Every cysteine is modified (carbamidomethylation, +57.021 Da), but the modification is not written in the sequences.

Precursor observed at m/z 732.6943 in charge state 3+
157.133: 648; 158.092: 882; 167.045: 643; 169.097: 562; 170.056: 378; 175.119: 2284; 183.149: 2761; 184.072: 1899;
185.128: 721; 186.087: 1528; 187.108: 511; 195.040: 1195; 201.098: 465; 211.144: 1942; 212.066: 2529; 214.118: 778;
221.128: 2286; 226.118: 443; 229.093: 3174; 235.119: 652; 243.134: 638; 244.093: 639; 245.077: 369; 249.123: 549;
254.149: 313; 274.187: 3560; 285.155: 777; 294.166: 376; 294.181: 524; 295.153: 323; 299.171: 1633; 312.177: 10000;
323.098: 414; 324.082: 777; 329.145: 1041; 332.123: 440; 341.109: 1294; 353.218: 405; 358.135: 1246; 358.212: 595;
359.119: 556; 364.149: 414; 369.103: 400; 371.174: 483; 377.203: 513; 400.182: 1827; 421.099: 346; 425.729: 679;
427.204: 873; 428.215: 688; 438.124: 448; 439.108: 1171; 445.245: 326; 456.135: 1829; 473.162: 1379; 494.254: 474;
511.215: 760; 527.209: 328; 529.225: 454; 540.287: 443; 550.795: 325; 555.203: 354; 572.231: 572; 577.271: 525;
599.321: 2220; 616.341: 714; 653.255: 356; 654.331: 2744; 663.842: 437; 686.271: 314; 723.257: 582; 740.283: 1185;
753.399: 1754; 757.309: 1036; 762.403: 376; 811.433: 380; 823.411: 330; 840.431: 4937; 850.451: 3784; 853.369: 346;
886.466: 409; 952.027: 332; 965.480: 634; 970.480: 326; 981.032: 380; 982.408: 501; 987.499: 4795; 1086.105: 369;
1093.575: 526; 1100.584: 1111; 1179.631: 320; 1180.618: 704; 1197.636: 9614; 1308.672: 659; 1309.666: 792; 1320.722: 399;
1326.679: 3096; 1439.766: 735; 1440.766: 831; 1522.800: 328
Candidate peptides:
1) NNEDVNAIEPLFSVNIDHR - 0.99
Molecular formula: C94H146N28O33
Monoisotopic mass: 2195.0607 Da
Error: +0.2 ppm
Intensity explained: 74%
Backbone bonds with an ion: 17 of 18
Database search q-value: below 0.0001
Species: Dicentrarchus labrax
Observed mass: 2195.061 Da
Annotation: 175.119 [y1 +R] | 312.177 [y2 +H] | 427.204 [y3 +D] | 540.287 [y4 +I] | 654.331 [y5 +N] | 753.399 [y6 +V] | 377.203 [y6^2+] | 840.431 [y7 +S] | 987.499 [y8 +F] | 494.254 [y8^2+] | 1100.584 [y9 +L] | 550.795 [y9^2+] | 1197.636 [y10 +P] | 599.321 [y10^2+] | 1326.679 [y11 +E] | 663.842 [y11^2+] | 1439.766 [y12 +I] | 229.093 [b2 +NN] | 358.135 [b3 +E] | 473.162 [b4 +D] | 572.231 [b5 +V] | 686.271 [b6 +N] | 757.309 [b7 +A] | 158.092 [y1-NH3] | 294.166 [y2-H2O] | 295.153 [y2-NH3] | 823.411 [y7-NH3] | 970.480 [y8-NH3] | 1179.631 [y10-H2O] | 1180.618 [y10-NH3] | 1308.672 [y11-H2O] | 212.066 [b2-NH3] | 341.109 [b3-NH3] | 456.135 [b4-NH3] | 555.203 [b5-NH3] | 740.283 [b7-NH3] | 853.369 [b8-NH3] | 982.408 [b9-NH3] | 201.098 [a2] | 157.133 [internal-AI-CO] | 169.097 [internal-SV-H2O] | 183.149 [internal-PL-CO] | 185.128 [internal-AI] | 186.087 [internal-NA] | 187.108 [internal-SV] | 211.144 [internal-PL] | 214.118 [internal-VN] | 243.134 [internal-IE] | 244.093 [internal-NE] | 245.077 [internal-ED] | 285.155 [internal-VNA] | 299.171 [internal-NAI] | 329.145 [internal-DVN] | 358.212 [internal-PLF] | 359.119 [internal-NED] | 400.182 [internal-DVNA] | 428.215 [internal-NAIE] | 445.245 [internal-PLFS] | 1309.666 [y11-H2O iso1] | 1440.766 [y12 iso1]

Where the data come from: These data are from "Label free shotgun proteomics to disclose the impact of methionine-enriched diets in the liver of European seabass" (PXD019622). Organism of origin: Dicentrarchus labrax. Sample details: material: liver; time: 85 days of feeding. The enzyme used for digestion was trypsin. Spectrometer: Q Exactive.